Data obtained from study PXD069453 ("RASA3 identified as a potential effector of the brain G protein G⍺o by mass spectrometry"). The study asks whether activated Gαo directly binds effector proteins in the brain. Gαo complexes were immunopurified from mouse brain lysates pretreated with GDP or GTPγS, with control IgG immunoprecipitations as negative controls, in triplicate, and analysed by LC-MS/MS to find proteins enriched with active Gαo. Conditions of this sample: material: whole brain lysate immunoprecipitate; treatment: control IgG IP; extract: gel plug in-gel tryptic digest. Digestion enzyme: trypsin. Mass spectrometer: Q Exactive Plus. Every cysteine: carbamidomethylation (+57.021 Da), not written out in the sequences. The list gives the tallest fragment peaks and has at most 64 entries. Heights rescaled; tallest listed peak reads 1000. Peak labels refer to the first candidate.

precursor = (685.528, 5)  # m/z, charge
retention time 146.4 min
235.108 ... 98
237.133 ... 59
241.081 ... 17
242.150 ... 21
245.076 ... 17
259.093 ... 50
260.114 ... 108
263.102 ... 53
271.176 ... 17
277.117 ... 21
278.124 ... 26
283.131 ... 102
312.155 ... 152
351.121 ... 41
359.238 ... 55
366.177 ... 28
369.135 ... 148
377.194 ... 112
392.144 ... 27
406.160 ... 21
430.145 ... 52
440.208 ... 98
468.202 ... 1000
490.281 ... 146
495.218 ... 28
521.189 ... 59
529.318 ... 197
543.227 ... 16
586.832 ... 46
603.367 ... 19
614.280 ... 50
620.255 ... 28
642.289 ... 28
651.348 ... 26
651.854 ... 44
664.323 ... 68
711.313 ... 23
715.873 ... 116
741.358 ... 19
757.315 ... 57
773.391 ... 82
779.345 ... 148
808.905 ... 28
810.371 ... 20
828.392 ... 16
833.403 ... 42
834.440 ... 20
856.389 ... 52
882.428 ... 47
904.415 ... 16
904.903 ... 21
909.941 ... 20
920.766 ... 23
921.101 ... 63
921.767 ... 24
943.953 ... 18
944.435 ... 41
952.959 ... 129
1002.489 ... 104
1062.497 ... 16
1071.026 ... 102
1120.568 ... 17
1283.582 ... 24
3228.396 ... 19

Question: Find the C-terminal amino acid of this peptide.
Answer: The residue is arginine (R).

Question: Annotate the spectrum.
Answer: internal DF-CO (235.108); y4-NH3(2+) (237.133); internal EE-H2O (241.081); internal DE (245.076); internal EE (259.093); internal DF (263.102); y2-NH3 (271.176); internal FE (277.117); b5(2+) (283.131); internal PVD (312.155); b3-H2O (351.121); y3 (359.238); internal EVH (366.177); b3 (369.135); internal DFE (392.144); internal FEE (406.160); a4 (440.208); b4 (468.202); y4 (490.281); internal EEVH (495.218); internal DFEE (521.189); y9(2+) (529.318); y10(2+) (586.832); y5 (603.367); b11(2+) (642.289); y11(2+) (651.348); b6 (664.323); y12(2+) (715.873); y13(2+) (773.391); b7 (779.345); y14(2+) (808.905); y22(3+) (833.403); y23(3+) (882.428); b16(2+) (904.415); y24(3+) (920.766); y24(3+) isotope (921.101); y17-H2O(2+) (943.953); y17-NH3(2+) (944.435); y17(2+) (952.959); y18(2+) (1002.489); y19-NH3(2+) (1062.497); y19(2+) (1071.026); y20(2+) (1120.568); b11 (1283.582)

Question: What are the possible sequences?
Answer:
  HACVPVDFEEVHVSSNADEEDIRNAIMAIR (0.99)